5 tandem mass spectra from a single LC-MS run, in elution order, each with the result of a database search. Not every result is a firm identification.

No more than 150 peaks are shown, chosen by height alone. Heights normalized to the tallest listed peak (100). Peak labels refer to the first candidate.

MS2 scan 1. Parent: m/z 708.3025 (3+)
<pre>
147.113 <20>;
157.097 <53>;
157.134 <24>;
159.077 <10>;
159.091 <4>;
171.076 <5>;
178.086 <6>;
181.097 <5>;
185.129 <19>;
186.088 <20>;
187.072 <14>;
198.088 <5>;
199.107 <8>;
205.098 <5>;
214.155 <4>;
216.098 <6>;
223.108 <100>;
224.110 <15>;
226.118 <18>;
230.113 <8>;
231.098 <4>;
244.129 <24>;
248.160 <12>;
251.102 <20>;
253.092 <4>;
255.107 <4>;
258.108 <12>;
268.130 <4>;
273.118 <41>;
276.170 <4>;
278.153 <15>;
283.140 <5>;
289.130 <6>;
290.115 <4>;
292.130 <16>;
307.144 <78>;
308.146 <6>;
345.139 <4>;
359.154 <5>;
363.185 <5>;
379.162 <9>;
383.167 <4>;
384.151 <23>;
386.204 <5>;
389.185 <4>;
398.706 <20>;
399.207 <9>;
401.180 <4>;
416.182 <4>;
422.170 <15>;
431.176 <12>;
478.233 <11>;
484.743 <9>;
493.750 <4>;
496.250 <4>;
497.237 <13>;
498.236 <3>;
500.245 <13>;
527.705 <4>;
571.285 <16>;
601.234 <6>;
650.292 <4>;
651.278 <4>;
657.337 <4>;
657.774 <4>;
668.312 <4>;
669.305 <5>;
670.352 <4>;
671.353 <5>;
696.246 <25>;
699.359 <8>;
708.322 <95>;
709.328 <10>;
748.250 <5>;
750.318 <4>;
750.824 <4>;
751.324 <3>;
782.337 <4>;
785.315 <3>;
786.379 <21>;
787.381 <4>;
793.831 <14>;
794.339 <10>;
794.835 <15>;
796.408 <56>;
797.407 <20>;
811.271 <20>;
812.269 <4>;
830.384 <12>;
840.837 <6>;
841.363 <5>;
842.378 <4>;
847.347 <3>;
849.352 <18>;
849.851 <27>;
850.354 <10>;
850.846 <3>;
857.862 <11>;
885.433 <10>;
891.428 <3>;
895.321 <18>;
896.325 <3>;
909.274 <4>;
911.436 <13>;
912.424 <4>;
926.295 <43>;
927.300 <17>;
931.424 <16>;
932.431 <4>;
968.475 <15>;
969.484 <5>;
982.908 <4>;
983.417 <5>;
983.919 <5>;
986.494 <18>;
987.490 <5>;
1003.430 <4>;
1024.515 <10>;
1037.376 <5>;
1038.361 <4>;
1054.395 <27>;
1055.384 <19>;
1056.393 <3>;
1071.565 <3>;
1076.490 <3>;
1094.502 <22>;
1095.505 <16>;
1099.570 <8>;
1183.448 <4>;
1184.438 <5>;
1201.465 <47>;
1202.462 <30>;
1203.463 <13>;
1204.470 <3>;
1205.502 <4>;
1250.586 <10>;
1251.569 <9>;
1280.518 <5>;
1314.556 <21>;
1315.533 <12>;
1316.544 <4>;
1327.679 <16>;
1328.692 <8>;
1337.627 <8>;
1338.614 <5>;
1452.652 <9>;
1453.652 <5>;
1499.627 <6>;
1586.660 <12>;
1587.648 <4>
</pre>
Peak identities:
y1 +K: 147.113
y2 +C[Carbamidomethyl]: 307.144
y3 +D: 422.170
y5 +C[Carbamidomethyl]N: 696.246
y6 +D: 811.271
y7 +D: 926.295
y8 +K: 1054.395
y8++: 527.705
y9 +F: 1201.465
y9++: 601.234
y10 +I: 1314.556
y10++: 657.774
y12 +GQ: 1499.627
y12++: 750.318
y13 +S: 1586.660
y13++: 793.831
y14++ +Q: 857.862
y16++ +SY: 982.908
b2 +GV: 157.097
b3 +S: 244.129
y2-NH3: 290.115
y7-NH3: 909.274
y8-NH3: 1037.376
y9-H2O: 1183.448
y9-NH3: 1184.438
y13-NH3++: 785.315
y14-NH3++: 849.352
b3-H2O: 226.118
b4-H2O: 389.185
b15-H2O++: 841.363
int QSG-H2O: 255.107
int QSG: 273.118
int KDD: 359.154
int SYQ: 379.162
int SGQI: 386.204
int QSGQ: 401.180
int VSYQ: 478.233
y2 M+1: 308.146
y12++ M+1: 750.824
y12++ M+2: 751.324
y13++ M+1: 794.339
y13++ M+2: 794.835
y6 M+1: 812.269
y14-NH3++ M+1: 849.851
y14-NH3++ M+2: 850.354
y7 M+1: 927.300
y16++ M+1: 983.417
y16++ M+2: 983.919
y9 M+1: 1202.462
y9 M+2: 1203.463
y9 M+3: 1204.470
Interpretation: GVSYQSGQIFKDDC[Carbamidomethyl]NDC[Carbamidomethyl]K picked at isotope +2
How sure: leaning, 80%
Close rivals: GVSYQ[Deamidated]SGQIFKDDC[Carbamidomethyl]NDC[Carbamidomethyl]K picked at isotope +1 (doubtful, 10%)
Either deamidation, or the instrument picked a heavier isotope.
Protein: Sushi, von Willebrand factor type A, EGF and pentraxin domain-containing protein 1 (DPMN_153624, A0A9D4J685) | Taxon: Dreissena polymorpha

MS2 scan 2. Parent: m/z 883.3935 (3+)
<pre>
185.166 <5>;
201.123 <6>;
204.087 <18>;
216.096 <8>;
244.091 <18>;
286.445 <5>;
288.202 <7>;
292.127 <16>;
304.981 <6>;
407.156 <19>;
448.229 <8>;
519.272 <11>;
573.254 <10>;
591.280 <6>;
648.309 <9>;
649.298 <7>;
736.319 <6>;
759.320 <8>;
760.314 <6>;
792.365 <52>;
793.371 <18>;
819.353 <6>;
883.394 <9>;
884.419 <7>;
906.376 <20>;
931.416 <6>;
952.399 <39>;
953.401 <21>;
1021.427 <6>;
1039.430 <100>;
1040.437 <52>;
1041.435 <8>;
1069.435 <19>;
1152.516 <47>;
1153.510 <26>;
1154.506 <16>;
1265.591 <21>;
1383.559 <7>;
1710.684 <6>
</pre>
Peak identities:
y2 +LR: 288.202
y3 +C[Carbamidomethyl]: 448.229
y4 +A: 519.272
y5 +E: 648.309
y7 +GS: 792.365
y8 +C[Carbamidomethyl]: 952.399
y9 +S: 1039.430
y10 +L: 1152.516
y11 +L: 1265.591
b5: 573.254
b7 +N[Deamidated]A: 759.320
b8 +F: 906.376
b9 +Y: 1069.435
b12 +QDA: 1383.559
y9-H2O: 1021.427
prec+++: 883.394
int LS: 201.123
int QD-CO: 216.096
int QD: 244.091
int YQ: 292.127
int YQD: 407.156
y7 M+1: 793.371
y8 M+1: 953.401
y9 M+1: 1040.437
y9 M+2: 1041.435
y10 M+1: 1153.510
y10 M+2: 1154.506
Interpretation: DAEKEN[Deamidated]AFYQDALLSC[Carbamidomethyl]GSEAC[Carbamidomethyl]LR
How sure: fairly confident, 95%
Backbone bonds with an ion: 13 of 22 | Protein: Vitellogenin domain-containing protein (DPMN_192633, A0A9D4BFA6) | Taxon: Dreissena polymorpha

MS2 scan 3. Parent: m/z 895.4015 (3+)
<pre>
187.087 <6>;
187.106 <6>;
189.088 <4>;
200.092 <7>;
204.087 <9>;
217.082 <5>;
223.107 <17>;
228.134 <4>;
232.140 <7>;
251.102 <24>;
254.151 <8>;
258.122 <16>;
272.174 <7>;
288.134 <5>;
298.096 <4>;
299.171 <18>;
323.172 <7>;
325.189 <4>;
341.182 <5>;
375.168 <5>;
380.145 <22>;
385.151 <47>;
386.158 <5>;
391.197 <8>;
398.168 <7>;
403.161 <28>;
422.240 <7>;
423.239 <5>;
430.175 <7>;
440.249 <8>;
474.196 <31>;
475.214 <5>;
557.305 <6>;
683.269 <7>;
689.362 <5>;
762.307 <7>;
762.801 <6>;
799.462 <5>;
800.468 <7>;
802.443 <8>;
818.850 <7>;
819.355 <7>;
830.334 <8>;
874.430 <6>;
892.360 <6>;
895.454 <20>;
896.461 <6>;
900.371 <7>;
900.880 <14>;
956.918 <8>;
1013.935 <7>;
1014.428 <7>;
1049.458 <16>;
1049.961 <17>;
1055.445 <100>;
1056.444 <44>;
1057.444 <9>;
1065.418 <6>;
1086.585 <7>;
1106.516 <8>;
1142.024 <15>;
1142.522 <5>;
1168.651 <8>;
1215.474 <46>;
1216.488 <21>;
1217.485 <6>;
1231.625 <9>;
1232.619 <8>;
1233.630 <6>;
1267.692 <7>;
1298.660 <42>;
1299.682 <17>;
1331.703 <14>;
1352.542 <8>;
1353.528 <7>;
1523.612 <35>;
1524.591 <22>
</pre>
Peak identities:
y2 +GR: 232.140
y6: 683.269
y7 +F: 830.334
y9 +PQ: 1055.445
y10 +C[Carbamidomethyl]: 1215.474
y11 +H: 1352.542
y13 +GN: 1523.612
y13++: 762.307
y14++ +I: 818.850
y15++ +Y: 900.371
y16++ +L: 956.918
y17++ +N: 1013.935
y18++ +A: 1049.458
b2 +DT: 217.082
b3 +W: 403.161
b4 +A: 474.196
b3-H2O: 385.151
a2: 189.088
a3: 375.168
int NL: 228.134
int WA: 258.122
int TW: 288.134
int HC[Carbamidomethyl]: 298.096
int LAN: 299.171
int NLY: 391.197
y14++ M+1: 819.355
y15++ M+1: 900.880
y17++ M+1: 1014.428
y18++ M+1: 1049.961
y9 M+1: 1056.444
y9 M+2: 1057.444
y10 M+1: 1216.488
y10 M+2: 1217.485
Interpretation: DTWALANLYIGNHC[Carbamidomethyl]PQFC[Carbamidomethyl]N[Ammonia-loss]GHGR
How sure: leaning, 70%

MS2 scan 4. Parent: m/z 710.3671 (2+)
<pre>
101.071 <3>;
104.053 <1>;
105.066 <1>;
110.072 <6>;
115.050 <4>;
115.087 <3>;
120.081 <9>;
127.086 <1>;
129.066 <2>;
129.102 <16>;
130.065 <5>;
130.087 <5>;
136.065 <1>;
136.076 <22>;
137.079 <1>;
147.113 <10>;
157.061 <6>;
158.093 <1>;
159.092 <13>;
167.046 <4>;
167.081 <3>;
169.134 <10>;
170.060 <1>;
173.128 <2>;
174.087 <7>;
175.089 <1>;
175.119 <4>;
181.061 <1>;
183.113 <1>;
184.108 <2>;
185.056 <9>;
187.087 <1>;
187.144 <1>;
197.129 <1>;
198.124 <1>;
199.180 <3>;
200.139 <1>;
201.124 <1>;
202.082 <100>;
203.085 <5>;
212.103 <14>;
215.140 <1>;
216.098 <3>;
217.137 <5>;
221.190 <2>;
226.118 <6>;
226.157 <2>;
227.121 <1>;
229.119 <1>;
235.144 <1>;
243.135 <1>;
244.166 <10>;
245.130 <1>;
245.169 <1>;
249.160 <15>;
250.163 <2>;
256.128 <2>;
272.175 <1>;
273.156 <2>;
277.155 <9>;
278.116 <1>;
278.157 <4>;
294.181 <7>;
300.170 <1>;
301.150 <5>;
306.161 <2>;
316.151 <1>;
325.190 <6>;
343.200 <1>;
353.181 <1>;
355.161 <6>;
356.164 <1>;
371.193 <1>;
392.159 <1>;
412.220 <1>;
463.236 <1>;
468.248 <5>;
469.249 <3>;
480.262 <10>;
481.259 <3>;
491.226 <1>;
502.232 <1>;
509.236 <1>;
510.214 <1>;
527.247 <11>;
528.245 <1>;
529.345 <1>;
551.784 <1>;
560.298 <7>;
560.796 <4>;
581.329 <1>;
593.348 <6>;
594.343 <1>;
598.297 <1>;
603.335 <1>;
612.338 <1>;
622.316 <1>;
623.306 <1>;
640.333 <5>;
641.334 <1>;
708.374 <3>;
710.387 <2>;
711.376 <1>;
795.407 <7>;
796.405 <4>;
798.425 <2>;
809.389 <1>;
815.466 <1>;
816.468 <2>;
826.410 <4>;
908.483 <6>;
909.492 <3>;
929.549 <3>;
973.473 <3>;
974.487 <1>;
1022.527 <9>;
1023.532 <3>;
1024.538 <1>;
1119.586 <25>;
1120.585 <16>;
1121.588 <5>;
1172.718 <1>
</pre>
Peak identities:
y1 +K: 147.113
y2 +F: 294.181
y3 +W: 480.262
y4 +I: 593.348
y5 +D: 708.374
y6 +S: 795.407
y7 +L: 908.483
y8 +N: 1022.527
y9 +P: 1119.586
y9++: 560.298
b2 +SN: 202.082
b3 +V: 301.150
y1-H2O: 129.102
y1-NH3: 130.087
y2-NH3: 277.155
y3-NH3: 463.236
y9-NH3++: 551.784
b2-NH3: 185.056
b8-H2O: 809.389
a2: 174.087
a3: 273.156
int VP-CO: 169.134
int LS-CO: 173.128
int LS-H2O: 183.113
int PN-CO: 184.108
int VP: 197.129
int LS: 201.124
int PN: 212.103
int DI: 229.119
int IW-CO: 272.175
int IW: 300.170
int LSD: 316.151
int PNL: 325.190
int PNLS: 412.220
int SDIW: 502.232
int PNLSD: 527.247
int PNLSDI: 640.333
imm. F: 120.081
imm. W: 159.092
a2 M+1: 175.089
b2 M+1: 203.085
y2-NH3 M+1: 278.157
y9++ M+1: 560.796
int PNLSDI M+1: 641.334
y6 M+1: 796.405
y7 M+1: 909.492
y8 M+1: 1023.532
y8 M+2: 1024.538
y9 M+1: 1120.585
y9 M+2: 1121.588
Interpretation: SNVPNLSDIWFK
How sure: leaning, 75%

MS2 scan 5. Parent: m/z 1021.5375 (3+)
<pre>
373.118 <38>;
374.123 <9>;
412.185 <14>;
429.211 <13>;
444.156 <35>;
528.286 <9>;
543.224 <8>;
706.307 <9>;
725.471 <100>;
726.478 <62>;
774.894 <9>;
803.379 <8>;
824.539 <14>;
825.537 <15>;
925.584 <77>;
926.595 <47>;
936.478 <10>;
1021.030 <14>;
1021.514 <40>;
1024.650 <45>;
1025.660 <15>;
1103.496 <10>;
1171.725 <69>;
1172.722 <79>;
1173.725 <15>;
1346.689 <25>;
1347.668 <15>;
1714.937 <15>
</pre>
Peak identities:
y6: 725.471
y7 +V: 824.539
y8 +T: 925.584
y9 +V: 1024.650
y10 +F: 1171.725
b5: 429.211
b6 +V: 528.286
b14: 1347.668
b5-NH3: 412.185
int PC[Carbamidomethyl]D: 373.118
int PC[Carbamidomethyl]DA: 444.156
int PC[Carbamidomethyl]DAV: 543.224
int PC[Carbamidomethyl]D M+1: 374.123
y6 M+1: 726.478
y7 M+1: 825.537
y8 M+1: 926.595
y9 M+1: 1025.660
y10 M+1: 1172.722
y10 M+2: 1173.725
Interpretation: VSGANVITGQAAN[Deamidated]YPC[Carbamidomethyl]DAVFVTVPLNILR picked at isotope +2
How sure: tentative, 50%
Close rivals: VSGANVITGQAANYPC[Carbamidomethyl]DAVFVTVPLNILR picked at isotope +3 (doubtful, 30%); VSGANVITGQ[Deamidated]AANYPC[Carbamidomethyl]DAVFVTVPLNILR picked at isotope +2 (doubtful, 10%)
Either deamidation, or the instrument picked a heavier isotope.
Protein: Amine oxidase domain-containing protein (DPMN_159540, A0A9D4IP87) | Taxon: Dreissena polymorpha

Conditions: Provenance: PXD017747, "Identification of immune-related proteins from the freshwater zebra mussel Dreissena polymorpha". The sample is from Dreissena polymorpha. The digest was prepared with trypsin. The data come from Q Exactive HF.